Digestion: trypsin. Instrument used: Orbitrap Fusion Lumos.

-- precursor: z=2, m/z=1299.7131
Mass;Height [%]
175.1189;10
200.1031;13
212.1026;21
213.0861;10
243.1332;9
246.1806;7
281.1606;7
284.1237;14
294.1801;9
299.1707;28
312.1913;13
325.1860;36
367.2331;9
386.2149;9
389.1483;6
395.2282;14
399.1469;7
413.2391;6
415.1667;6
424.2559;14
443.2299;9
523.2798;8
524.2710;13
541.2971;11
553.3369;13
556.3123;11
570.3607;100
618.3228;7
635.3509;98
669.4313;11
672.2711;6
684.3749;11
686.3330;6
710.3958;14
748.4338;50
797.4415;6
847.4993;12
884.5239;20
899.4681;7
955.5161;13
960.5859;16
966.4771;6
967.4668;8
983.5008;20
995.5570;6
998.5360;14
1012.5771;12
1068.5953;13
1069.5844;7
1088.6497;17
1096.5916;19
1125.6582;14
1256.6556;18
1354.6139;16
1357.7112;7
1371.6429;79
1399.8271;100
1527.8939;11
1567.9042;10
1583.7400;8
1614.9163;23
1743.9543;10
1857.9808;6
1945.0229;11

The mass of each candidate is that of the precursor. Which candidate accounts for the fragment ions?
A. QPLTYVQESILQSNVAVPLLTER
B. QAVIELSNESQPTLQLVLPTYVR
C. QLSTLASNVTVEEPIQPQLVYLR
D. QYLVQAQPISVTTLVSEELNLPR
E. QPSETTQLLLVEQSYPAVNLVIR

B
The number of matched b and y ions is 1 for A, 14 for B, 1 for C, 2 for D and 1 for E.

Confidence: 99%
Matched peaks:
m/z 175.1189: y1
m/z 200.1031: b2
m/z 243.1332: int(IE)
m/z 281.1606: b3-H2O
m/z 294.1801: int(PTL-H2O)
m/z 299.1707: b3
m/z 312.1913: int(PTL)
m/z 395.2282: b4-NH3
m/z 413.2391: int(AVIE)
m/z 524.2710: b5-NH3
m/z 541.2971: b5
m/z 553.3369: int(PTLQL)
m/z 618.3228: y5-NH3
m/z 635.3509: y5
m/z 748.4338: y6
m/z 847.4993: y7
m/z 960.5859: y8
m/z 966.4771: b9-H2O
m/z 967.4668: b9-NH3
m/z 1088.6497: y9
m/z 1399.8271: y12
m/z 1527.8939: y13
m/z 1614.9163: y14
m/z 1743.9543: y15
m/z 1945.0229: y17